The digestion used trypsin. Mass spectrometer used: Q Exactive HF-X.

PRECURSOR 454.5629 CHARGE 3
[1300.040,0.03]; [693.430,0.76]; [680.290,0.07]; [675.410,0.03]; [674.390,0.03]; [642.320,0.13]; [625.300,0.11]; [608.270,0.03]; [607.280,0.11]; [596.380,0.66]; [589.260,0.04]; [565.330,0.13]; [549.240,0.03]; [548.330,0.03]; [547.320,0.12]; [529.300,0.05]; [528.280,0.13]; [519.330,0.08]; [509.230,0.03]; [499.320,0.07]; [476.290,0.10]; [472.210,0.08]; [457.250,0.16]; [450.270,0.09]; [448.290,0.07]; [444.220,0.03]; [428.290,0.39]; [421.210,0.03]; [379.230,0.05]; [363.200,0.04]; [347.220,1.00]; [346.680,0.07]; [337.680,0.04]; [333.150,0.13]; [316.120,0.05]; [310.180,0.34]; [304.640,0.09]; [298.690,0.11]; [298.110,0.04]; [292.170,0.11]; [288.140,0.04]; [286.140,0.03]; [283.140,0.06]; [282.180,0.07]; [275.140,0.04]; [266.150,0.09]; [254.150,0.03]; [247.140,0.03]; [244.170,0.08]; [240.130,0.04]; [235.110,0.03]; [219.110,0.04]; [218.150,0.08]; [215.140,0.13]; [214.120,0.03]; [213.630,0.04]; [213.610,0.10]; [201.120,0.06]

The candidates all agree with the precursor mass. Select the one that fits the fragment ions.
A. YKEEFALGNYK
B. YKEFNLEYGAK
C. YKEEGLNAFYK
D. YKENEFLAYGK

It's C: YKEEGLNAFYK. Matching b and y ions: 3 for A, 3 for B, 7 for C and 2 for D.

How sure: very strong, 99%
Matched peaks: {"275.140": "b2-17", "292.170": "b2", "310.180": "y2", "421.210": "b3", "444.220": "b8-18^2", "457.250": "y3", "528.280": "y4", "589.260": "b5-18", "607.280": "b5", "625.300": "y5-17", "642.320": "y5"}